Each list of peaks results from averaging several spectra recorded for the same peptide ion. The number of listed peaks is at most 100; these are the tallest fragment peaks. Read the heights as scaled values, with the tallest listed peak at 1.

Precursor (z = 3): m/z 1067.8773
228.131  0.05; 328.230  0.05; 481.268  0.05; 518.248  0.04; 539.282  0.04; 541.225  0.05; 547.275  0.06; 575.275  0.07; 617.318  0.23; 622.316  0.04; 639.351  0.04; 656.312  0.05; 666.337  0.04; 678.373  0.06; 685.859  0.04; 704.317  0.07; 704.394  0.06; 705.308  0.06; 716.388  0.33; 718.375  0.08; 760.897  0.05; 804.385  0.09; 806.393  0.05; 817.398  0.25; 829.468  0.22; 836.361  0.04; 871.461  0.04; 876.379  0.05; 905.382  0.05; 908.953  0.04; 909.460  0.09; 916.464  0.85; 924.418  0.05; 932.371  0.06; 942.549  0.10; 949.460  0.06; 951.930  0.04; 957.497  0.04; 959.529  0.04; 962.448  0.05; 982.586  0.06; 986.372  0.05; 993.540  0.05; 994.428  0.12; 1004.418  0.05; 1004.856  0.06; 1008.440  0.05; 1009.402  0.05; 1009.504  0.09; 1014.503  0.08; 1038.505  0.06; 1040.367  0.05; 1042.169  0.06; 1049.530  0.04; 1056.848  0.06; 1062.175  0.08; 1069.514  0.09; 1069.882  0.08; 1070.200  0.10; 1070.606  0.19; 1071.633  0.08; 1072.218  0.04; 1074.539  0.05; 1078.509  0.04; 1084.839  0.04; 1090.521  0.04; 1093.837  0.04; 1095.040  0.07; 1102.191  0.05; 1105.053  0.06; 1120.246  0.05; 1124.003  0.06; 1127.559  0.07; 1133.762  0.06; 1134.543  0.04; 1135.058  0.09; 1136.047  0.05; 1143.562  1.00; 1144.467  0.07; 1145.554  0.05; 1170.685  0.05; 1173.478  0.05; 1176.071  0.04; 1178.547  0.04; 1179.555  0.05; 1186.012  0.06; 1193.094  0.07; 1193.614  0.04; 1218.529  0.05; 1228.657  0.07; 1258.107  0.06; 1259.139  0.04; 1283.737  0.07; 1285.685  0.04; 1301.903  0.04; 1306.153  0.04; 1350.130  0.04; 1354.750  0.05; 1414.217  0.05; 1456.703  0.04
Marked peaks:
y5 617.318
y6 +V 716.388
y7 +I 829.468
y8 +L 942.549
y9 +Q 1070.606
y12 +ANV 1354.750
y20++ 1095.040
y21++ +P 1143.562
y22++ +V 1193.094
b5 575.275
b7 +IE 817.398
b8 +V 916.464
b11 +PGG 1127.559
y21-NH3++ 1135.058
a5 547.275
int VQ 228.131
int QFIE 518.248
int PGGTNN 541.225
y22++ M+1 1193.614
Peptide matches:
1. IADQFIEVPGGTNNNNYANVQLIVEIAER (very strong, 99%)
PTMs: none

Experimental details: The biological source of the sample is Zea mays. Fragmented by CID.